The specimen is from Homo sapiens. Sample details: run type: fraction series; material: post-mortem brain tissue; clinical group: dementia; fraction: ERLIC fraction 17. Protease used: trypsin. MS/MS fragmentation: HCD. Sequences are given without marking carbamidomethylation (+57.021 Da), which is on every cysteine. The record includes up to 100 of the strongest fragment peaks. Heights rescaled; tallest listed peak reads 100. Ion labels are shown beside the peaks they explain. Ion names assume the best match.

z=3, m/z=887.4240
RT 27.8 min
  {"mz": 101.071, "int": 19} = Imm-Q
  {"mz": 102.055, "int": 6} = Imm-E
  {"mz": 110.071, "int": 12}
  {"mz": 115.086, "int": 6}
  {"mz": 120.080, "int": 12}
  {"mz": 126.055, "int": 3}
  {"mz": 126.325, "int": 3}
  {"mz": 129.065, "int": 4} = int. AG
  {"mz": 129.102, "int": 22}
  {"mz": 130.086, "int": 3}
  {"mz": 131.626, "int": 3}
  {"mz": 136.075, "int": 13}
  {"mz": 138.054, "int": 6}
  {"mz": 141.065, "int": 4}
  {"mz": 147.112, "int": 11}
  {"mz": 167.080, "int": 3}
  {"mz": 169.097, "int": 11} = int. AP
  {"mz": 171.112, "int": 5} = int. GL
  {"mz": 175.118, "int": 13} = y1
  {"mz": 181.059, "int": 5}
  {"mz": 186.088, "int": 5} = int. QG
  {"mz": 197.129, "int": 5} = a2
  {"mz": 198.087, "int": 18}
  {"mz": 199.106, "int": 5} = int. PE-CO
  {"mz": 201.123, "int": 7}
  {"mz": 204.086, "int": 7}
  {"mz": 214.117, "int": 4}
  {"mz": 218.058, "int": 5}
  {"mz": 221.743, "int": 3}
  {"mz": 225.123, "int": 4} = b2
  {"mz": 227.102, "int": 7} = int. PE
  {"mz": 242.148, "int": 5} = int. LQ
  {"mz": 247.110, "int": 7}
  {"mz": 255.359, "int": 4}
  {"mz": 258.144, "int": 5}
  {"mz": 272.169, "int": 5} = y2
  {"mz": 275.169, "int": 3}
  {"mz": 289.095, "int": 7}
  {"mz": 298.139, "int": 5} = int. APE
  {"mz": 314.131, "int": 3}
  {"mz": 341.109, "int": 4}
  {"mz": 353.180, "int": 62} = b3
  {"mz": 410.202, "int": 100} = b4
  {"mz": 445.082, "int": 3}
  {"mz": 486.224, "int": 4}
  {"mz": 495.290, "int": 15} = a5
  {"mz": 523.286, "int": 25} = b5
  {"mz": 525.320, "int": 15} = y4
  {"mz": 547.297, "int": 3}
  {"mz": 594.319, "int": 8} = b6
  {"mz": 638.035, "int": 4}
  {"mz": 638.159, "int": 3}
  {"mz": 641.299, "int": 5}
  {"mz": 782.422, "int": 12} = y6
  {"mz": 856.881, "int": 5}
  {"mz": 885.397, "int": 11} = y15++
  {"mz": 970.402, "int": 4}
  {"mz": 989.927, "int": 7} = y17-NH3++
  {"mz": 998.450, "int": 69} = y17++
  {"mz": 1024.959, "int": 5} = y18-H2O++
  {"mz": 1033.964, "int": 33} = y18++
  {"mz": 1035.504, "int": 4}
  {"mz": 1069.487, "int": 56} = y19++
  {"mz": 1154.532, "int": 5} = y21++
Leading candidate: [Gln->pyro-Glu]-QLQGLAAPEAGTQEEQEDQEPRPR
Assignment confidence: 0.90
Next best: none in contention
Formula: C110H174N34O43; Calculated mass: 2659.2474 Da; Precursor error: +1.0 ppm; Share of listed intensity explained: 71%; Organism: Homo sapiens; Neutral mass: 2659.250 Da